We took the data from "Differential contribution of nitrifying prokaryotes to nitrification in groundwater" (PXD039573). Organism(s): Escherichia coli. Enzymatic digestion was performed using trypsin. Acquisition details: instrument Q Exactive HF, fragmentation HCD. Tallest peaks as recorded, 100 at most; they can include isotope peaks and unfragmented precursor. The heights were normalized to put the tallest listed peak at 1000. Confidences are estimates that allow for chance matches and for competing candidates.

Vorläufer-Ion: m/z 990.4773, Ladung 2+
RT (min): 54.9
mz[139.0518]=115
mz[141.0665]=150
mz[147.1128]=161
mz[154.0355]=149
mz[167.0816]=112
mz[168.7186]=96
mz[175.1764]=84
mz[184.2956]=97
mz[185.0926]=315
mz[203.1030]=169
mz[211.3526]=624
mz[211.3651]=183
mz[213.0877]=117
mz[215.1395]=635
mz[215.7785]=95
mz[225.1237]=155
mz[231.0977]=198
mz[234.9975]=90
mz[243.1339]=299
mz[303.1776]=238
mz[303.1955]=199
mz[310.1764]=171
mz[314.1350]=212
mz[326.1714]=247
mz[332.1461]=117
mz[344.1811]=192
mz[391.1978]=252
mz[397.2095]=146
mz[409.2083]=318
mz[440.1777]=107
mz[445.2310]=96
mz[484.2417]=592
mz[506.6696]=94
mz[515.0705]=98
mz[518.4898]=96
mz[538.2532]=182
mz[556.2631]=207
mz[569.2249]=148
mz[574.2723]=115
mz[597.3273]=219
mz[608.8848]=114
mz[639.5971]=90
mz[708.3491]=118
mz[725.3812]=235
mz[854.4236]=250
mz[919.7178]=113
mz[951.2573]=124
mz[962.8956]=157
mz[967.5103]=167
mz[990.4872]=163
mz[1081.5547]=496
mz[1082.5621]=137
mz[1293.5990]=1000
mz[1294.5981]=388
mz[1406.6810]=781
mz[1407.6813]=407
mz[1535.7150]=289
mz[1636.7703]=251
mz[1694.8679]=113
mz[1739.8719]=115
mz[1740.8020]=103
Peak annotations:
147.11  y1 +K
310.18  y2 +Y
397.21  y3 +S
484.24  y4 +S
597.33  y5 +I
725.38  y6 +Q
854.42  y7 +E
967.51  y8 +I
1081.55  y9 +N
1293.60  y11 +DN[-17.0265]
1406.68  y12 +I
1535.72  y13 +E
1636.77  y14 +T
243.13  b2 +EL
344.18  b3 +T
445.23  b4 +T
574.27  b5 +E
708.35  y6-NH3
225.12  b2-H2O
326.17  b3-H2O
556.26  b5-H2O
215.14  a2
185.09  int(TT-H2O)
203.10  int(TT)
213.09  int(TE-H2O)
231.10  int(TE)
314.14  int(TTE-H2O)
332.15  int(TTE)
440.18  int(IDN[-17.0265]N)
1082.56  y9 isotope
1294.60  y11 isotope
1407.68  y12 isotope
Top candidate: ELTTEIDN[-17.0265]NIEQISSYK
Certainty: 0.65
Other contenders: ELTTEIDNN[-17.0265]IEQISSYK (confidence 0.10)